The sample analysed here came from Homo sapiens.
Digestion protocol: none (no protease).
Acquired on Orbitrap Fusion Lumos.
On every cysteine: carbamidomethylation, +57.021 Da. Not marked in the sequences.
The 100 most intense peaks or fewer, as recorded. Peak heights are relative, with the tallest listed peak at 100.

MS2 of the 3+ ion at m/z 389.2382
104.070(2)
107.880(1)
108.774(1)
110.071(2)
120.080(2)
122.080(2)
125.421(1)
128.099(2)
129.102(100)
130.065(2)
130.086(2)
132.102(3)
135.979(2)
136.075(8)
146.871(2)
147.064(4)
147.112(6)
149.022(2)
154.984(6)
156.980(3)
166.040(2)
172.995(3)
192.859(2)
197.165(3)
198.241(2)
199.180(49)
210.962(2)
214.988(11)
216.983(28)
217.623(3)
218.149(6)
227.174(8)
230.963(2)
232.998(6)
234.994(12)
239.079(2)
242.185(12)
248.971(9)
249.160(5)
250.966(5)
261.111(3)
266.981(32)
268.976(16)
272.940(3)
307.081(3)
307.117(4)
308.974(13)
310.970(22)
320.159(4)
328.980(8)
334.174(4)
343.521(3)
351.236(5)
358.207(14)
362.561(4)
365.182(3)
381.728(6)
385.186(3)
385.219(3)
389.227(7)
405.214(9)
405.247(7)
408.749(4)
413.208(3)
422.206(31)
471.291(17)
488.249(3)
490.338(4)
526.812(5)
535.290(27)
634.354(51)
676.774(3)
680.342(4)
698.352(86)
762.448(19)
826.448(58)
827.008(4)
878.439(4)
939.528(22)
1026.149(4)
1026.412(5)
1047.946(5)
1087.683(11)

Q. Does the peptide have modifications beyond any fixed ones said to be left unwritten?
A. Yes, record oxidation on M8.

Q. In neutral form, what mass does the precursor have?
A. First m/z − 1.00728, then × 3: 1164.693 Da.

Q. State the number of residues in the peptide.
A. It has 10 residues.

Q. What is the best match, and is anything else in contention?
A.
1. IILKYIGM[+15.9949]AK	confident

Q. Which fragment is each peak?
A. [(129.102, "y1-18"), (130.086, "y1-17"), (136.075, "imm Y"), (147.112, "y1"), (199.180, "a2"), (218.149, "y2"), (227.174, "b2"), (334.174, "internal YIG"), (358.207, "y4-64"), (365.182, "y3"), (405.214, "y7-17^2+"), (405.247, "internal LKY"), (422.206, "y4"), (471.291, "y5-64"), (526.812, "y9^2+"), (535.290, "y5"), (634.354, "y6-64"), (698.352, "y6"), (762.448, "y7-64"), (826.448, "y7"), (939.528, "y8")]